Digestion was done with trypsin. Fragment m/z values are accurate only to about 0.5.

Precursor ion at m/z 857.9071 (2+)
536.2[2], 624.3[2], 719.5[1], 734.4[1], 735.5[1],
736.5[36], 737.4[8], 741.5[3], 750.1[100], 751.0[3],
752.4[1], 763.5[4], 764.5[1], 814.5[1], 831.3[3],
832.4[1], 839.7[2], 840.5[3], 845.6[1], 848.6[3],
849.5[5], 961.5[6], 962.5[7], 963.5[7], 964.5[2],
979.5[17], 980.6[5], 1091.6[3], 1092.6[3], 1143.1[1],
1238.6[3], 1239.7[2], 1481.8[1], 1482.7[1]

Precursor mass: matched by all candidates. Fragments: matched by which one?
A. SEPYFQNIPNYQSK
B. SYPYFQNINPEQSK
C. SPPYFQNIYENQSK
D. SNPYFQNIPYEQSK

Answer: A (SEPYFQNIPNYQSK). Matched b and y ions by option: 11 for A, 2 for B, 3 for C and 5 for D.

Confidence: almost certain
Assigned peaks: 750.1 y12++, 736.5 y6+, 979.5 b8+, 737.4 y6+ iso1, 962.5 b8-NH3+, 961.5 b8-H2O+, 980.6 b8+ iso1, 1091.6 y9+, 1238.6 y10+, 1092.6 y9+ iso1, 624.3 b5+, 1239.7 y10+ iso1, 752.4 b6+